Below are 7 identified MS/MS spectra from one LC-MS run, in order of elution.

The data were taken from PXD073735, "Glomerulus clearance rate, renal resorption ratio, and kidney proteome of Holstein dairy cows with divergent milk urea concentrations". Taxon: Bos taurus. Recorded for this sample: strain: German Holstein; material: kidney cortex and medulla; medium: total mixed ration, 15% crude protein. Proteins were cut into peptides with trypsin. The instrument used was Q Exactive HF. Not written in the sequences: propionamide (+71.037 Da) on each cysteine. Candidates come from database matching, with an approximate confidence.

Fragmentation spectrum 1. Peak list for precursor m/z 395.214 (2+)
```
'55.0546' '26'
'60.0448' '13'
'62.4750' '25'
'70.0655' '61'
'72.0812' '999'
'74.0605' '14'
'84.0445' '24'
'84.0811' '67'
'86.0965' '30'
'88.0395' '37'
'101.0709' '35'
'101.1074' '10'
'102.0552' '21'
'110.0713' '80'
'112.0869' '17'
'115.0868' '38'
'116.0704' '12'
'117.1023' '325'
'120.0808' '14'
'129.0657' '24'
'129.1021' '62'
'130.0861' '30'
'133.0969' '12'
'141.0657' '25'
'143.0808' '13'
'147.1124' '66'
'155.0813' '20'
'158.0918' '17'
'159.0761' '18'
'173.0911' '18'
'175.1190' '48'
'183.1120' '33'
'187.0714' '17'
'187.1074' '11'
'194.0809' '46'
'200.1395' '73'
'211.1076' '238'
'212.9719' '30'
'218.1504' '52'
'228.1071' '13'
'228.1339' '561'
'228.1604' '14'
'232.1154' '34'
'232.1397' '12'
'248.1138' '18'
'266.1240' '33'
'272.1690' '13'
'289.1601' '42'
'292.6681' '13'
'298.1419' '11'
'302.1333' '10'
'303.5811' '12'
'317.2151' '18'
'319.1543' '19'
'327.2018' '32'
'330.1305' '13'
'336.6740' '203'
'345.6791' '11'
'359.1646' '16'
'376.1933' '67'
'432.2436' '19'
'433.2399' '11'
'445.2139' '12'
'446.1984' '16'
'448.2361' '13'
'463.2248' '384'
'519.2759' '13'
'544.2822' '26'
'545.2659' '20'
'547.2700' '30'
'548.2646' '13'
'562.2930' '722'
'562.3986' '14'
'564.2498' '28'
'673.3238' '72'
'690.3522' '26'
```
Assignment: VQVSSGGR
Assignment confidence: confident, 99%
Alternative assignments: none
Cleavages seen: 7 of 7
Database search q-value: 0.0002
Species: Bos taurus
Stretches of unproven order: none
Peak labels:
- Imm-S, 60.0448
- Imm-V, 72.0812
- Imm-Q-NH3, 84.0445
- Imm-Q, 101.0709
- Imm-R-NH3, 112.0869
- y1-NH3, 158.0918
- y1, 175.1190
- internal VS, 187.1074
- a2, 200.1395
- b2-NH3, 211.1076
- b2, 228.1339
- y5++, 232.1154
- y2, 232.1397
- y3, 289.1601
- b3, 327.2018
- y7-H2O++, 336.6740
- y7++, 345.6791
- y4-NH3, 359.1646
- y4, 376.1933
- y5-H2O, 445.2139
- y5-NH3, 446.1984
- y5, 463.2248
- y6-H2O, 544.2822
- y6-NH3, 545.2659
- y6, 562.2930
- y7-NH3, 673.3238
- y7, 690.3522
Probable second peptide in the scan: GAHPSGGADDVAK (3+), giving b2 129.0657, y1 147.1124, y2 218.1504, b3 266.1240, y3 317.2151, y4 432.2436, y5 547.2700, b7 564.2498

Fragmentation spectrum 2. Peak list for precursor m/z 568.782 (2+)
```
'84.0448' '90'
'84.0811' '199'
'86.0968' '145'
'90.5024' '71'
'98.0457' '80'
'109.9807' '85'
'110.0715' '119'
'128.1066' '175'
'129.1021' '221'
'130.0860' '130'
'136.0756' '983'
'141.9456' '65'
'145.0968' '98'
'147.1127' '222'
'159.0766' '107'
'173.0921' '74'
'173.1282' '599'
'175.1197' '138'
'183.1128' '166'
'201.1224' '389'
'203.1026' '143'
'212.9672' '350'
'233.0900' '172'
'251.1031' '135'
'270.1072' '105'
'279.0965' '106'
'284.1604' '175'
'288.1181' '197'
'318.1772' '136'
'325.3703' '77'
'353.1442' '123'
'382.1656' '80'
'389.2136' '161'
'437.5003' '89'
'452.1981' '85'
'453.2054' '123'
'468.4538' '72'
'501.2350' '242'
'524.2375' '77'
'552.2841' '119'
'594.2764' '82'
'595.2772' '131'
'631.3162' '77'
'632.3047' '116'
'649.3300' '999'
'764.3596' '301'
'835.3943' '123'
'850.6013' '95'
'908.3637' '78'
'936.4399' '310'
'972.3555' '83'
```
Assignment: VTTADPYANGK
Assignment confidence: confident, 99%
Alternative assignments: none
Cleavages seen: 7 of 10
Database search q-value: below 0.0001
Species: Bos taurus
Stretches of unproven order: V1-T2, P6-Y7, N9-G10
Peak labels:
- Imm-K-NH3, 84.0811
- y1-H2O, 129.1021
- y1-NH3, 130.0860
- Imm-Y, 136.0756
- internal TA-CO, 145.0968
- y1, 147.1127
- internal TA, 173.0921
- a2, 173.1282
- b2-H2O, 183.1128
- b2, 201.1224
- internal TT, 203.1026
- internal TAD-H2O, 270.1072
- b3-H2O, 284.1604
- internal TAD, 288.1181
- y3, 318.1772
- y4, 389.2136
- y6-NH3, 632.3047
- y6, 649.3300
- y7, 764.3596
- y8, 835.3943
- y9, 936.4399

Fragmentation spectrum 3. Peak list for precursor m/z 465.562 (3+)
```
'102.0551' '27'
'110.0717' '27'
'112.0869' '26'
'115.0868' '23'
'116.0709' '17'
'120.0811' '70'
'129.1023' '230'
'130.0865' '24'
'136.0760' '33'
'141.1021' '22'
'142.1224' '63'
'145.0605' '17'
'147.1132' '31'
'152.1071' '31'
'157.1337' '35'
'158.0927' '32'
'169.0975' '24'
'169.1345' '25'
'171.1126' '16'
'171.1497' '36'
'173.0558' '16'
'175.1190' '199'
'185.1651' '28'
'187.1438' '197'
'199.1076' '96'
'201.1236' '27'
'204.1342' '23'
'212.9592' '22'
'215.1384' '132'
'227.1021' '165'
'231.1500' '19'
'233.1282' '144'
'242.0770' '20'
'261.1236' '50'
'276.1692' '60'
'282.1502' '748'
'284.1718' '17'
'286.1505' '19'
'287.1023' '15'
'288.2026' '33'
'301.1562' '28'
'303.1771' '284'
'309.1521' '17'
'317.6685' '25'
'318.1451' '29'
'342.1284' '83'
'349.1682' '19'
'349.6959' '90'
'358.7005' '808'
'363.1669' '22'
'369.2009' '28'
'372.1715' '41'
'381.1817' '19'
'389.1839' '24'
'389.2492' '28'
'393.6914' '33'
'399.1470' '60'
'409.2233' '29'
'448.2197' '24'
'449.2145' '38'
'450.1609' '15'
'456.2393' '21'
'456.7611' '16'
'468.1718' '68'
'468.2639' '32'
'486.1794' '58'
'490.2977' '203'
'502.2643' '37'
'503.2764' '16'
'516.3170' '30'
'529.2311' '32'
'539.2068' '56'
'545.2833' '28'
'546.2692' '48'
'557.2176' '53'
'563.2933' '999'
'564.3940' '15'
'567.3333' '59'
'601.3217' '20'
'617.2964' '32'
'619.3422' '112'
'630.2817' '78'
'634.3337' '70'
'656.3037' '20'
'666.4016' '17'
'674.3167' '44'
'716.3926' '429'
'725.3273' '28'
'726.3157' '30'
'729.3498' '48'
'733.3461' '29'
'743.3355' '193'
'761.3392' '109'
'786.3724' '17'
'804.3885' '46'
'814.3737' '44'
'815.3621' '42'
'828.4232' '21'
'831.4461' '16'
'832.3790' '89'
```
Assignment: KFPEDGSAPYGAR
Assignment confidence: confident, 99%
Alternative assignments: none
Cleavages seen: 8 of 12
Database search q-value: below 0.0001
Species: Bos taurus
Stretches of unproven order: K1-F2, P3-E4, P9-Y10, G11-A12
Peak labels:
- Imm-E, 102.0551
- Imm-R-NH3, 112.0869
- Imm-F, 120.0811
- Imm-Y, 136.0760
- internal AP-CO, 141.1021
- internal GS, 145.0605
- y1-NH3, 158.0927
- internal AP, 169.0975
- internal DG, 173.0558
- y1, 175.1190
- internal PE-CO, 199.1076
- internal PE, 227.1021
- internal PY-CO, 233.1282
- internal PY, 261.1236
- b2, 276.1692
- y5++, 282.1502
- y3-NH3, 286.1505
- y3, 303.1771
- b5++, 309.1521
- y6++, 317.6685
- internal PYG, 318.1451
- internal PED, 342.1284
- b7-H2O++, 372.1715
- b7++, 381.1817
- internal APYG, 389.1839
- y4-NH3, 449.2145
- internal PEDGS, 486.1794
- b4, 502.2643
- y5-NH3, 546.2692
- internal PEDGSA, 557.2176
- y5, 563.2933
- b5, 617.2964
- y6, 634.3337
- b6-H2O, 656.3037
- b6, 674.3167
- a7, 733.3461
- b7-H2O, 743.3355
- b7, 761.3392
- a8, 804.3885
- b8-H2O, 814.3737
- b8-NH3, 815.3621
- b8, 832.3790
Probable second peptide in the scan: LTPETLTR (2+), giving b2 215.1384, y3 389.2492, y4 490.2977, y5 619.3422, y6 716.3926

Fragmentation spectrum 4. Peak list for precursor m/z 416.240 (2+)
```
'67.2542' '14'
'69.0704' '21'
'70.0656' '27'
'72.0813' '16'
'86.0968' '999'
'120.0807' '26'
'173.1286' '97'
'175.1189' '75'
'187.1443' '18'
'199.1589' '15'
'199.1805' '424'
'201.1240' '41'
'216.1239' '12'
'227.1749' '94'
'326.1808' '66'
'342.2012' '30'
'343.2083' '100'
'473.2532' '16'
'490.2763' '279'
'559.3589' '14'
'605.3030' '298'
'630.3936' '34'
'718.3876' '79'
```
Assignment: ILDFPAR
Assignment confidence: confident, 99%
Alternative assignments: none
Cleavages seen: 5 of 6
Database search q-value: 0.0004
Species: Bos taurus
Stretches of unproven order: P5-A6
Peak labels:
- Imm-P, 70.0656
- Imm-L/I, 86.0968
- Imm-F, 120.0807
- y1, 175.1189
- a2, 199.1805
- b2, 227.1749
- y3-NH3, 326.1808
- b3, 342.2012
- y3, 343.2083
- y4-NH3, 473.2532
- y4, 490.2763
- y5, 605.3030
- y6, 718.3876

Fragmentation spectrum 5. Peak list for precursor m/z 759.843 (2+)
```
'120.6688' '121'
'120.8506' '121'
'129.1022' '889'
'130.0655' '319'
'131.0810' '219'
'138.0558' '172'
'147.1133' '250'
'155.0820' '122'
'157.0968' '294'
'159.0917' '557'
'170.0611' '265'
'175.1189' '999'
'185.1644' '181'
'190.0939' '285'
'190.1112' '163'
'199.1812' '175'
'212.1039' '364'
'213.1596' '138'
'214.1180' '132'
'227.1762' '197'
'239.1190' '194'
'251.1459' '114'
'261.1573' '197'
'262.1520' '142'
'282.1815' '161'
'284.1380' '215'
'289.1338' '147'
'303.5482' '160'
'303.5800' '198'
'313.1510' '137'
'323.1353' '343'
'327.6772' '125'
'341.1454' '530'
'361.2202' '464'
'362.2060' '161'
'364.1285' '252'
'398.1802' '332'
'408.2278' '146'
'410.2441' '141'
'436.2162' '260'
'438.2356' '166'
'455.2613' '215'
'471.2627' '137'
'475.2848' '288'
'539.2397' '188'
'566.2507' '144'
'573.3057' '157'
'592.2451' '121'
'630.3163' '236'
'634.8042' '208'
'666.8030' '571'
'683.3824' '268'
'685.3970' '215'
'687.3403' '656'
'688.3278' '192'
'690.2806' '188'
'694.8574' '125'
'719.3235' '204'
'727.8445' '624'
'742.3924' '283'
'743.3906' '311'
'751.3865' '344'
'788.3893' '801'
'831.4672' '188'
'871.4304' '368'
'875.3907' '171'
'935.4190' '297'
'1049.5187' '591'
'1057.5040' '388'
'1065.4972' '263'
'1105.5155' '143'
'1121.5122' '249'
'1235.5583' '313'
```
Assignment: WPNWM[+15.9949]TGGPDSVR
Assignment confidence: confident, 99%
Alternative assignments: none
Cleavages seen: 10 of 12
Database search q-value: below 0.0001
Species: Bos taurus
Stretches of unproven order: P9-D10, S11-V12
Peak labels:
- Imm-W, 159.0917
- y1, 175.1189
- internal GGP, 212.1039
- b2, 284.1380
- internal TGGP, 313.1510
- y3, 361.2202
- b3, 398.1802
- b4-H2O, 566.2507
- y5, 573.3057
- y6, 630.3163
- y12-CH4SO++, 634.8042
- y12++, 666.8030
- y7, 687.3403
- parent-CH4SO++, 727.8445
- y8, 788.3893
- y9-CH4SO, 871.4304
- y9, 935.4190
- y10-CH4SO, 1057.5040
- y10, 1121.5122
- y11, 1235.5583

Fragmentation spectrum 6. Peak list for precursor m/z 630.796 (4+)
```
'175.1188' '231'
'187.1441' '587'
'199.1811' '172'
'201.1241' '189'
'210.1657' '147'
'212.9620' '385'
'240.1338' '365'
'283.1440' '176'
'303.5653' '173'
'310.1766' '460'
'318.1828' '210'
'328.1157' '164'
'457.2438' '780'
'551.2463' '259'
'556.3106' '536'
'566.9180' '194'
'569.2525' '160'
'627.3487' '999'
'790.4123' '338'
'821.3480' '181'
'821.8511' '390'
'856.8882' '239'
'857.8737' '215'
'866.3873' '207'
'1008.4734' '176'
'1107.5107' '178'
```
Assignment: QKEAETDNLDHYTNAYAVFYK
Assignment confidence: probable, 90%
Alternative assignments: none
Cleavages seen: 5 of 20
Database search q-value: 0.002
Species: Bos taurus
Stretches of unproven order: Q1-A4, E5-A15, V18-F19, Y20-K21
Peak labels:
- b2-NH3, 240.1338
- y2, 310.1766
- internal AVF, 318.1828
- b4, 457.2438
- y4, 556.3106
- b5-NH3, 569.2525
- y5, 627.3487
- y6, 790.4123
- b14-H2O++, 821.3480
- b14-NH3++, 821.8511
- b15-H2O++, 856.8882

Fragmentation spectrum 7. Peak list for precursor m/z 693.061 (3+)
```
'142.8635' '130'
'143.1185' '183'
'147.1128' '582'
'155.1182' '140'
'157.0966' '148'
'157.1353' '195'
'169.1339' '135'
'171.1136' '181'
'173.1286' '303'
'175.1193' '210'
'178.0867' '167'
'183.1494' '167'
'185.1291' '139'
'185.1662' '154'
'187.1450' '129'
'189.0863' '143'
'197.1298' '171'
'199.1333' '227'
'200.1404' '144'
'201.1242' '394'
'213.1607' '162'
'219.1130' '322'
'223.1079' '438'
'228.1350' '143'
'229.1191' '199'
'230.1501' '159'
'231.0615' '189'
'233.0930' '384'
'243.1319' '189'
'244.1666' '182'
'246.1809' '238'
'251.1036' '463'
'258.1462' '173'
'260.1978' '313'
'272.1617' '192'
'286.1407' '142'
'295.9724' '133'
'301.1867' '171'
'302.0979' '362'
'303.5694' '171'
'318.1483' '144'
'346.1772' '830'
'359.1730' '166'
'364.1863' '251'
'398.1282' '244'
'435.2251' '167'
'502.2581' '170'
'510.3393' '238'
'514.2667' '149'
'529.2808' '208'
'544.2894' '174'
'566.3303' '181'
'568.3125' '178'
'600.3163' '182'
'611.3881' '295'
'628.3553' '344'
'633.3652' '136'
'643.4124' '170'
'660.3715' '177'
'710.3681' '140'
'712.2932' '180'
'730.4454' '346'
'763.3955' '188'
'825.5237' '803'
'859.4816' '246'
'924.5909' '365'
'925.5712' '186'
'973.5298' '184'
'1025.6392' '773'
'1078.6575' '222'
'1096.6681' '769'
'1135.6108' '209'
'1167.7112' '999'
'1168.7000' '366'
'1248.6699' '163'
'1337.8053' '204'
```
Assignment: YSLAFASGLAATVTITHLLK
Assignment confidence: confident, 99%
Alternative assignments: none
Cleavages seen: 14 of 19
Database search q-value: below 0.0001
Stretches of unproven order: Y1-S2, F5-S7, G8-L9, T14-I15
Peak labels:
- internal GL-CO, 143.1185
- y1, 147.1128
- internal LA-CO, 157.1353
- internal GL, 171.1136
- internal SL-CO, 173.1286
- internal LA, 185.1291
- y3++, 187.1450
- internal SL, 201.1242
- internal AF, 219.1130
- a2, 223.1079
- b2-H2O, 233.0930
- b2, 251.1036
- internal SGL, 258.1462
- y2, 260.1978
- internal SLA, 272.1617
- b3-H2O, 346.1772
- b3, 364.1863
- b4, 435.2251
- y4, 510.3393
- y5, 611.3881
- y7, 825.5237
- y8, 924.5909
- y9, 1025.6392
- y10-H2O, 1078.6575
- y10, 1096.6681
- y11, 1167.7112
- y13, 1337.8053